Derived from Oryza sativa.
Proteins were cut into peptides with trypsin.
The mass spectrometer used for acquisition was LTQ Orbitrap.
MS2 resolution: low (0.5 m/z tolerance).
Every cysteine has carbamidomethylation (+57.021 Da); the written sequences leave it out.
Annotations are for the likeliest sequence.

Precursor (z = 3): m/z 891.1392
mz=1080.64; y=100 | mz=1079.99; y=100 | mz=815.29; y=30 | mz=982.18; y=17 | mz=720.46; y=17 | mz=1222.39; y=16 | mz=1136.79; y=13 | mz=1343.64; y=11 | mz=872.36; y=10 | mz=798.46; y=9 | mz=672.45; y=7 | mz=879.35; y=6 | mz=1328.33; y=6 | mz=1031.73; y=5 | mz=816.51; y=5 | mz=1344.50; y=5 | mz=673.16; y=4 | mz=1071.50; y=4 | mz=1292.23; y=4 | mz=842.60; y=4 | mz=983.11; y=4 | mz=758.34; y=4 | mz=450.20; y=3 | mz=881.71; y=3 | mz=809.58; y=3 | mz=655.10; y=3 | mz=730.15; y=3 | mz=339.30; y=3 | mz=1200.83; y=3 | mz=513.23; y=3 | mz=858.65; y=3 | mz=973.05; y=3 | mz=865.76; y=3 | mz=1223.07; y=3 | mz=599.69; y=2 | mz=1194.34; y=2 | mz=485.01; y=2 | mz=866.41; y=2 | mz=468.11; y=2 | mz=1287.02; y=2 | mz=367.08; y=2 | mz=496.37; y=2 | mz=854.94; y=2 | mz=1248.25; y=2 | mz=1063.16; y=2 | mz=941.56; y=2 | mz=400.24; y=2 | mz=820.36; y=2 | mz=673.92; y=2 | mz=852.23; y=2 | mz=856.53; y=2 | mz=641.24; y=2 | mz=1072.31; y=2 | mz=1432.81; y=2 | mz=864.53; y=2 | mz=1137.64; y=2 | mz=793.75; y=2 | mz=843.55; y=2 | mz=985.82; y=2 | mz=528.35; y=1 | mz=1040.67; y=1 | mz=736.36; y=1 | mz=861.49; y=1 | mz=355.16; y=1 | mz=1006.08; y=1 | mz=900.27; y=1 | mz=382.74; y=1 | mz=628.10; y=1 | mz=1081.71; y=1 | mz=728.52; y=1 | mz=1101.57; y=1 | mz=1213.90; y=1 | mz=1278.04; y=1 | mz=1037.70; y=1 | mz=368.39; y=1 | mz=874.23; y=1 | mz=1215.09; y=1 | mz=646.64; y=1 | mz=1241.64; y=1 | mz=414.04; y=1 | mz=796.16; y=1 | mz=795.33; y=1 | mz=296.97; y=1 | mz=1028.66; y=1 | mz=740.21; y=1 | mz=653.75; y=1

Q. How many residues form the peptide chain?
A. Length: 24 residues.

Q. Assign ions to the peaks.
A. 513.23: b(5); 655.10: y(17)+++; 672.45: y(12)++; 720.46: y(19)+++; 730.15: y(13)++; 798.46: y(14)++; 815.29: y(22)+++; 842.60: y(7); 843.55: y(7) isotope; 865.76: b(16)++; 872.36: b(8); 982.18: y(17)++; 1031.73: y(18)++; 1079.99: y(19)++; 1136.79: y(20)++ or b(21)++; 1200.83: b(22)++; 1222.39: y(22)++; 1343.64: y(12); 1344.50: y(12) isotope

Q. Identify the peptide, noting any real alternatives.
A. VEGNLPVYGFHDPASFVNSIQKPR (very strong, 99%)

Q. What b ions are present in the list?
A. b5, b8, b16 and b22.

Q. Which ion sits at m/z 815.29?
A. Peak at m/z 815.29, assigned y(22)+++: the last 22 residues (GNLPVYGFHDPASFVNSIQKPR), charge 3+.

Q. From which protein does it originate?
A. 6-phosphogluconate dehydrogenase, decarboxylating 1 (G6PGH1, Q9LI00), residues 48 to 71.

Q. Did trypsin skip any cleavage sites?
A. No missed sites.